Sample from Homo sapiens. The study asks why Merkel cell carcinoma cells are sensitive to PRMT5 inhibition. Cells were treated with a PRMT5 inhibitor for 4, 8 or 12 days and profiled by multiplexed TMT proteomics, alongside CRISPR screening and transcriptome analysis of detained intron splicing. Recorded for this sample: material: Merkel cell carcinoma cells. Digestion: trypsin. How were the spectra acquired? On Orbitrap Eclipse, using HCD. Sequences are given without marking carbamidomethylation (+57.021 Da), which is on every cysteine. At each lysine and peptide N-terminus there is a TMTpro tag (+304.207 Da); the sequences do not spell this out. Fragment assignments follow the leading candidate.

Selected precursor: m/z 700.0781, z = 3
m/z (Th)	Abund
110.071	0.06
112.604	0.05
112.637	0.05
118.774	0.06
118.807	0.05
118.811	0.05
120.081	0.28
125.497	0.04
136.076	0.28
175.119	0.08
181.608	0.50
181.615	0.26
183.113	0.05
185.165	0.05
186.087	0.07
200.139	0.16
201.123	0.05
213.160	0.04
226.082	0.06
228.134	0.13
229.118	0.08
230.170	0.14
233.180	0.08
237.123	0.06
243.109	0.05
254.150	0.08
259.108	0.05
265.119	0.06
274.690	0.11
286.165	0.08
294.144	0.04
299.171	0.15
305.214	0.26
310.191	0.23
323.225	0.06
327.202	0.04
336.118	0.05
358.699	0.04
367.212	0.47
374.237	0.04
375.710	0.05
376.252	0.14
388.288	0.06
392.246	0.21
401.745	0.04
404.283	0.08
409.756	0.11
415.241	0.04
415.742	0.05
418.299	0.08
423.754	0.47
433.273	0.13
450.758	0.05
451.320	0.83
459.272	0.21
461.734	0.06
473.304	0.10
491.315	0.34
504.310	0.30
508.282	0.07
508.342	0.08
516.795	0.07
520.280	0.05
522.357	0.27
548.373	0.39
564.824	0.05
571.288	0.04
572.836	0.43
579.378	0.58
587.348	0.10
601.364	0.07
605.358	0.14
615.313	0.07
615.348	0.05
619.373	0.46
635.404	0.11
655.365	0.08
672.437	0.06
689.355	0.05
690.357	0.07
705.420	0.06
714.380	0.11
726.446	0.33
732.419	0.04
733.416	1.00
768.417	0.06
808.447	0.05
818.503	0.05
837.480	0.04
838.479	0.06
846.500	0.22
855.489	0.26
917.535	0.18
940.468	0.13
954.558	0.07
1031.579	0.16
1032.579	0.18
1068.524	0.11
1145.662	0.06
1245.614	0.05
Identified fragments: y1 (451.320), y2 (522.357), y3 (579.378), y4 (726.446), y5 (855.489), y6 (954.558), b1 (392.246), b2 (491.315), b3 (619.373), b4 (733.416), b5 (846.500), b6 (917.535), b7 (1031.579), y5-H2O (837.480), b2-H2O (473.304), b3-H2O (601.364), a4 (705.420), a5 (818.503), internal NLA (299.171), internal NLV (327.202), imm. F (120.081), tag ion (305.214), b7 isotope (1032.579)
Putative peptide: SVQNLANLVEFGAK
Confidence: 99%
Other candidates: n/a
Modified residues: only the fixed ones
Formula: C82[13C]14H158N20[15N]4O27
Precursor error: +2.2 ppm
Intensity explained: 43%
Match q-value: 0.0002
Stretches of unproven order: none